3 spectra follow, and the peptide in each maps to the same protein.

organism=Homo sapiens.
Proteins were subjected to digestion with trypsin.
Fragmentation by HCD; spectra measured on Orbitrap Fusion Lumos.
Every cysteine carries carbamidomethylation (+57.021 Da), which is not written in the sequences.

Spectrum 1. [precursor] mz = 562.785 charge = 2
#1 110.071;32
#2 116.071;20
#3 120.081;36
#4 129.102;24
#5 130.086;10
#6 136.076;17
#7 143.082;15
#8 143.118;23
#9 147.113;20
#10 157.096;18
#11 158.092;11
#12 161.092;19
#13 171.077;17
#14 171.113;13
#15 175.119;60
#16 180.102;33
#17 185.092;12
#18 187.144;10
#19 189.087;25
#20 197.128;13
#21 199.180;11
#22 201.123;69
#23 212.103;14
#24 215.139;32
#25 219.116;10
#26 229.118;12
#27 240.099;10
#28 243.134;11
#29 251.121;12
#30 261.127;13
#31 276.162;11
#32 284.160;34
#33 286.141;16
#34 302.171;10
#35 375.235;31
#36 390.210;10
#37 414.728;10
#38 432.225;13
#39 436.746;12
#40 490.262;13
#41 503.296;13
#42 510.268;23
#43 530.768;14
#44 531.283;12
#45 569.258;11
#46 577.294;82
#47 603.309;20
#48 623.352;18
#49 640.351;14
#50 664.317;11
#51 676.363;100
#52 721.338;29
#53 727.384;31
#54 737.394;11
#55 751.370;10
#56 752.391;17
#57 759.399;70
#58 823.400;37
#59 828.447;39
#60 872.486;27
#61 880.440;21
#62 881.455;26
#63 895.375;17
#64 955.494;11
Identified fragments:
175.119  y1 +R
375.235  y3 +VT
490.262  y4 +D
577.294  y5 +S
676.363  y6 +V
823.400  y7 +M(+15.99)
189.087  b2 +ST
302.171  b3 +L
158.092  y1-NH3
759.399  y7-CH4SO
872.486  y8-CH4SO
510.268  y9-H2O²⁺
171.077  b2-H2O
284.160  b3-H2O
161.092  a2
Proposed sequence: STLM(+15.99)VSDVTR
How sure: 0.99

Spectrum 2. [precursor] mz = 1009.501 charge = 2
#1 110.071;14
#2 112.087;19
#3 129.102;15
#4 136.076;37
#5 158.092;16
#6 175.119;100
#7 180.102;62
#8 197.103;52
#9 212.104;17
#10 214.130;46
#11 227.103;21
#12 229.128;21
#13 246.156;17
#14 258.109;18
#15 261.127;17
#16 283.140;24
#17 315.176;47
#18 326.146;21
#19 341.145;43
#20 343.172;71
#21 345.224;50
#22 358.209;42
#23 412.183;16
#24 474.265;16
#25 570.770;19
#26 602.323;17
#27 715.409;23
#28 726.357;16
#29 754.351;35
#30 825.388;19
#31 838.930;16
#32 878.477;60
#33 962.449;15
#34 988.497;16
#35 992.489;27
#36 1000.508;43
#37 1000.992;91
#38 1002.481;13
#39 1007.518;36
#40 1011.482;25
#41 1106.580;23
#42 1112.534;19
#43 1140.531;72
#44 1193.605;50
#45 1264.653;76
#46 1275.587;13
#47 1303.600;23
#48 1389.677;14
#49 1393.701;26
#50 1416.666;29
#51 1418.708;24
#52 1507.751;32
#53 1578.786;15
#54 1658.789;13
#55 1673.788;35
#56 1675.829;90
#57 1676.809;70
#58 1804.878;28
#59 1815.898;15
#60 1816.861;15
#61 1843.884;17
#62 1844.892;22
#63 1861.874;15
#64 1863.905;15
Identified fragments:
175.119  y1 +R
246.156  y2 +A
345.224  y3 +V
474.265  y4 +E
602.323  y5 +Q
715.409  y6 +L
878.477  y7 +Y
1007.518  y8 +E
1106.580  y9 +V
1193.605  y10 +S
1264.653  y11 +A
1393.701  y12 +E
1507.751  y13 +N
1578.786  y14 +A
1675.829  y15 +P
1804.878  y16 +E
214.130  b2 +GR
343.172  b3 +E
754.351  b7
825.388  b8 +A
1011.482  b10 +SV
1140.531  b11 +E
570.770  b11²⁺
1303.600  b12 +Y
1416.666  b13 +L
1673.788  b15 +QE
1843.884  b17 +VA
158.092  y1-NH3
229.128  y2-NH3
1658.789  y15-NH3
197.103  b2-NH3
326.146  b3-NH3
315.176  a3
726.357  a7
1112.534  a11
1815.898  a17
1000.508  prec-H2O²⁺
1000.992  prec-NH3²⁺
227.103  int EP
258.109  int QE
283.140  int PAN
412.183  int EPAN
112.087  imm R-NH3
136.076  imm Y
1844.892  b17 M+1
Proposed sequence: GREPANEASVEYLQEVAR
How sure: 0.99

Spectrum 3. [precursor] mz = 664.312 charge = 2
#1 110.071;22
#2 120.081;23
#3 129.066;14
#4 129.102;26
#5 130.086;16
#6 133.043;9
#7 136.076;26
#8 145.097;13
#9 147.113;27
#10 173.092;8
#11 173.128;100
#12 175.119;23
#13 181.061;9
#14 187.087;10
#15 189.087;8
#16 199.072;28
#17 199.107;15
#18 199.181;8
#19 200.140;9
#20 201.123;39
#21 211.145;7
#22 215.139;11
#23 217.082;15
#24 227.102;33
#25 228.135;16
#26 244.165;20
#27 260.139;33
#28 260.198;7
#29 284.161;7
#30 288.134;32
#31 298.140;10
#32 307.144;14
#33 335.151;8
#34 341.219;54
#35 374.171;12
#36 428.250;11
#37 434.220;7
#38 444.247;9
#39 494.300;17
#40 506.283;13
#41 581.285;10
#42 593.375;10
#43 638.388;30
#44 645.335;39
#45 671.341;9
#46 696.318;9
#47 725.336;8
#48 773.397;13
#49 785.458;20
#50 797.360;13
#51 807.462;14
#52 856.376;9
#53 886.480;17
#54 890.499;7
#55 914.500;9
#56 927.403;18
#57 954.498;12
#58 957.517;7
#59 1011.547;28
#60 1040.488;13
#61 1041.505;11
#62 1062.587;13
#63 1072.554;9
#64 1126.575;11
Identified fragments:
147.113  y1 +K
244.165  y2 +P
856.376  y7
927.403  y8 +A
1040.488  y9 +I
288.134  b2 +TW
129.102  y1-H2O
130.086  y1-NH3
260.139  a2
133.043  imm C(cam)
136.076  imm Y
Proposed sequence: TWIAMAYCSPK
How sure: 0.99
Apparently also in the isolation window: TVTAM(+15.99)DVVYALK, charge 2, m/z 663.85; its peaks: b2 201.123, y2 260.198, y4 494.300, y7 807.462, y8 954.498, y10 1126.575

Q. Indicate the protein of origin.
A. E3 ubiquitin-protein ligase RNF213 (RNF213, Q63HN8).